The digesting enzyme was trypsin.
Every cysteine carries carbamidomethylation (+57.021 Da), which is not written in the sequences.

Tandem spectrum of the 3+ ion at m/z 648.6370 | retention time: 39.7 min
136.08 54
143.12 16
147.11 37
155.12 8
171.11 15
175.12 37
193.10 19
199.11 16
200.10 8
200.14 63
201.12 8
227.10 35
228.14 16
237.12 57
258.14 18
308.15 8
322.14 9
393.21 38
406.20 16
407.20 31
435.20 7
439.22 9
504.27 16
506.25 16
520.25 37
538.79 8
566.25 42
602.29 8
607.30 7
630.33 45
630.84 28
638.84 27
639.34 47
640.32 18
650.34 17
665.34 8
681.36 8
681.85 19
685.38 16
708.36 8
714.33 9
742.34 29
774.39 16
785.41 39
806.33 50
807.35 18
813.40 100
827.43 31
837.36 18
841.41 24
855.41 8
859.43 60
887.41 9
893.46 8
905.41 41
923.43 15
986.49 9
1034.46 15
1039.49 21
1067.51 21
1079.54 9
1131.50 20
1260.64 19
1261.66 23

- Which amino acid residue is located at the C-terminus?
  K = lysine.

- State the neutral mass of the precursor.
  M = (m/z − 1.00728) × 3 = 1942.889 Da.

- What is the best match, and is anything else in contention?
  VAHREGYPEVGM[Oxidation]YYEK (99%)

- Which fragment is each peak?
  Y immonium at 136.08 | a2 at 143.12 | y1 at 147.11 | b2 at 171.11 | y2-H2O at 258.14 | b7^2+ at 407.20 | y3 at 439.22 | b9^2+ at 520.25 | y9^2+ at 566.25 | y4 at 602.29 | b6 at 650.34 | y6-CH4SO at 742.34 | a7 at 785.41 | y6 at 806.33 | b7 at 813.40 | y7-CH4SO at 841.41 | y14^2+ at 887.41 | y7 at 905.41 | y8 at 1034.46 | b9 at 1039.49 | y9-CH4SO at 1067.51 | y9 at 1131.50

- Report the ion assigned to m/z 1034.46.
  The ion at m/z 1034.46 is y8, corresponding to the last 8 residues (EVGMYYEK), charge 1+.

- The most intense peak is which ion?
  The signal at m/z 813.40 corresponds to b7, namely the first 7 residues (VAHREGY), charge 1+.

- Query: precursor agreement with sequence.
  A theoretical m/z of 648.6367 puts the error at +0.4 ppm.

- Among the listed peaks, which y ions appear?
  y1, y3, y4, y6, y7, y8, y9 and y14.